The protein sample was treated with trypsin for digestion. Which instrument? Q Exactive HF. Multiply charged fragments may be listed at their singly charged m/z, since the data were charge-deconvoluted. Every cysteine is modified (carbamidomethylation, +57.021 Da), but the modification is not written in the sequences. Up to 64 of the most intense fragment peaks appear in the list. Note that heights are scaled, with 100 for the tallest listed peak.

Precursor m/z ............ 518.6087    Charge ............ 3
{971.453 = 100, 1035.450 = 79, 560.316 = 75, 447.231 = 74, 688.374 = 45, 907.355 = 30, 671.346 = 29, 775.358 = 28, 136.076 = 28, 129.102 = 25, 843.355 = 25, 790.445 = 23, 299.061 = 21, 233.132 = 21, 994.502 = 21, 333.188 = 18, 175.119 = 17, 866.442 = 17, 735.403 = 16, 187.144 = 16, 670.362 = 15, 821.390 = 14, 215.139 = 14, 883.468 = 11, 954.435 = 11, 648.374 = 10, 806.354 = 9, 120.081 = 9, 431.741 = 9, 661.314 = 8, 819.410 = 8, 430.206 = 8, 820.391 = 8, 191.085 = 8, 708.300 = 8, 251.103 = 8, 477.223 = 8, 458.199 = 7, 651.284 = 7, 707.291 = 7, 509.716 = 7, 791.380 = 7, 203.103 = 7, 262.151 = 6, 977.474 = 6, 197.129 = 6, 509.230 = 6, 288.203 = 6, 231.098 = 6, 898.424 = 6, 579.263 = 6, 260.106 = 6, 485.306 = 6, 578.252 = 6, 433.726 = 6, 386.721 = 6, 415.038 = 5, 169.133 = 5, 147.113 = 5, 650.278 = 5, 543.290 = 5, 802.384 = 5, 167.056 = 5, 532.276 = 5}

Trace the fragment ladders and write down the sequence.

The uncharged mass of the precursor at m/z 518.6087 (3+) is 1552.804 Da.

y series, C-terminal end first, starting from the mass of water plus a proton (19.018):
y1 175.119: +156.101 = R
y2 262.151: +87.032 = S
y3 333.188: +71.037 = A
y4 447.231: +114.043 = N
y5 560.316: +113.085 = L/I
y6 688.374: +128.058 = Q
y7 819.410: +131.036 = M
Interval from the last y ion to the full peptide (MH+): 734.40 = a gap that this step does not resolve

b series | from N-terminus | start H+ (1.007):
b? 485.306: +484.299 = a gap that this step does not resolve
b? 648.374: +163.068 = Y
b? 735.403: +87.029 = S
b? 866.442: +131.039 = M
b? 994.502: +128.060 = Q

Partial sequence: (484.299 Da)YSMQLNASR. Each L may be isoleucine.

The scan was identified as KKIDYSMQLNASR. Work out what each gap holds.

- KKID: calculated 484.301, observed 484.299
The peptide's calculated mass is 1552.803 Da.

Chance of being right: 0.99
Marked peaks:
ion	m/z
y5	560.316
y4	447.231
y6	688.374
y6-17	671.346
immonium Y	136.076
b2(2+)	129.102
b8	994.502
y3	333.188
y1	175.119
b7	866.442
b6	735.403
y6-18	670.362
b5	648.374
y7	819.410
y4-17	430.206
internal-YS	251.103
y2	262.151
b8-17	977.474
internal-MQ	260.106
b4	485.306
b7(2+)	433.726
y5-17	543.290
y7-17	802.384